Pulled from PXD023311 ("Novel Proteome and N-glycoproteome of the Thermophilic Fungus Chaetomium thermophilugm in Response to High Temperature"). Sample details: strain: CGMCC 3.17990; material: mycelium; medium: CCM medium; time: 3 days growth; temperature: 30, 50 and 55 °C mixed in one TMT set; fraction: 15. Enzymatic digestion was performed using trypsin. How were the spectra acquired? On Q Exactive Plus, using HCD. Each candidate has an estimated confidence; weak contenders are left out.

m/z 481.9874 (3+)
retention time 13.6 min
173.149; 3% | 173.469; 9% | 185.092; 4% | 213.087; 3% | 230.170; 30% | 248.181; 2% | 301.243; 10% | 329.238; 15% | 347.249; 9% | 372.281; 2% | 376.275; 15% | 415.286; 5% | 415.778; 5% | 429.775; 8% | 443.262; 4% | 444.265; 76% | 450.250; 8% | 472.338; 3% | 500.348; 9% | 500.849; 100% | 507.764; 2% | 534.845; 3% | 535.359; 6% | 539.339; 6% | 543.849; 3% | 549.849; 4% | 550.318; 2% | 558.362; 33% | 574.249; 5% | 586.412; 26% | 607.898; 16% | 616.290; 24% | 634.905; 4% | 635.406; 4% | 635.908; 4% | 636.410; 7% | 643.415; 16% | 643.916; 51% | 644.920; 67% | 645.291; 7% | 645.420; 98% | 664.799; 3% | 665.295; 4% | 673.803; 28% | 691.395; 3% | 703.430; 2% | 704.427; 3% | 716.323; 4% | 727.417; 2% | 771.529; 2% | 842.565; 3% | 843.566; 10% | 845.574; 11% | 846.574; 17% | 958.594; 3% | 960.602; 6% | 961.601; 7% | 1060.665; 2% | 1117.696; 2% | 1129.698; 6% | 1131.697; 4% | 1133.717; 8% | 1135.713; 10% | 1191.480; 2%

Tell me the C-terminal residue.
The residue is lysine (K).

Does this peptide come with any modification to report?
Yes. On the peptide: a TMT 6/10/11-plex tag on the N-terminus, deamidation on N2, a TMT 6/10/11-plex tag on K4 and a TMT 6/10/11-plex tag on K7.

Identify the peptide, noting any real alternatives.
(+229.16)-VN(+0.98)GK(+229.16)PLK(+229.16) [very high, 98%]

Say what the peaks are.
230.170 whole tag | 301.243 a1 | 329.238 b1 | 376.275 y1 | 429.775 b4^2 | 444.265 b2 | 472.338 y4^2 | 500.849 y5^2 | 534.845 b6^2 | 549.849 y6-NH3^2 | 558.362 y6^2 | 586.412 y3